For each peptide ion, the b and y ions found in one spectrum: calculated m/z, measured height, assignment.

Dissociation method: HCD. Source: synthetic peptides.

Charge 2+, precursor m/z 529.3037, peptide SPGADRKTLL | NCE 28
> 185.092 17 (b2)
> 245.186 8 (y2)
> 407.214 17 (b8++)
> 437.261 25 (y8++)
> 463.756 67 (b9++)
> 485.788 100 (y9++)
> 630.430 17 (y5)
> 712.374 8 (b7)
> 745.457 8 (y6)
> 813.421 8 (b8)
> 816.494 8 (y7)
> 873.515 50 (y8)

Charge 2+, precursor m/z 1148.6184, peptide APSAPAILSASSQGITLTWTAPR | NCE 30
> 169.097 52 (b2)
> 256.129 61 (b3)
> 272.172 53 (y2)
> 327.166 54 (b4)
> 343.209 38 (y3)
> 424.219 26 (b5)
> 444.257 29 (y4)
> 495.256 47 (b6)
> 608.340 58 (b7)
> 630.336 42 (y5)
> 721.424 41 (b8)
> 731.383 55 (y6)
> 844.468 25 (y7)
> 879.493 9 (b10)
> 945.515 70 (y8)
> 985.539 13 (y19++)
> 1058.599 10 (y9)
> 1115.621 61 (y10)
> 1243.679 26 (y11)
> 1330.711 41 (y12)
> 1417.743 95 (y13)
> 1488.781 59 (y14)
> 1575.812 100 (y15)
> 1688.897 60 (y16)
> 1801.981 10 (y17)

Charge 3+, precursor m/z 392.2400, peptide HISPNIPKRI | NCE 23
> 251.150 12 (b2)
> 257.179 31 (y4++)
> 275.143 8 (b5++)
> 288.203 1 (y2)
> 313.721 2 (y5++)
> 331.685 1 (b6++)
> 338.182 9 (b3)
> 416.298 5 (y3)
> 419.269 15 (y7++)
> 435.235 4 (b4)
> 462.785 36 (y8++)
> 513.351 100 (y4)
> 519.327 17 (y9++)
> 549.278 73 (b5)
> 626.435 3 (y5)
> 662.362 9 (b6)
> 740.478 2 (y6)
> 837.531 2 (y7)

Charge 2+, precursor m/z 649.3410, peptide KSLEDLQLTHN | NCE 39
> 133.061 15 (y1)
> 216.134 12 (b2)
> 270.120 100 (y2)
> 329.218 7 (b3)
> 371.167 36 (y3)
> 458.261 7 (b4)
> 484.251 16 (y4)
> 573.288 12 (b5)
> 686.372 9 (b6)
> 725.394 13 (y6)
> 814.430 21 (b7)
> 840.421 18 (y7)
> 927.515 15 (b8)
> 969.464 9 (y8)
> 1028.562 7 (b9)
> 1082.548 15 (y9)
> 1169.580 16 (y10)

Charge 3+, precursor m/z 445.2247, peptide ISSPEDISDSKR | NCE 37
> 175.119 44 (y1)
> 195.627 15 (y3++)
> 201.123 21 (b2)
> 296.656 5 (y5++)
> 303.214 7 (y2)
> 353.198 4 (y6++)
> 390.246 63 (y3)
> 410.712 5 (y7++)
> 475.233 4 (y8++)
> 505.273 21 (y4)
> 514.251 4 (b5)
> 523.759 41 (y9++)
> 567.275 3 (y10++)
> 592.305 100 (y5)
> 705.389 55 (y6)
> 820.416 83 (y7)
> 949.458 59 (y8)
> 1046.511 16 (y9)

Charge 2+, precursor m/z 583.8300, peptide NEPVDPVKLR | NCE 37
> 175.119 7 (y1)
> 244.093 9 (b2)
> 288.203 3 (y2)
> 306.713 8 (y5++)
> 341.146 4 (b3)
> 364.227 5 (y6++)
> 413.761 2 (y7++)
> 416.298 4 (y3)
> 462.287 22 (y8++)
> 515.366 3 (y4)
> 612.419 100 (y5)
> 727.446 26 (y6)
> 826.515 10 (y7)
> 923.567 35 (y8)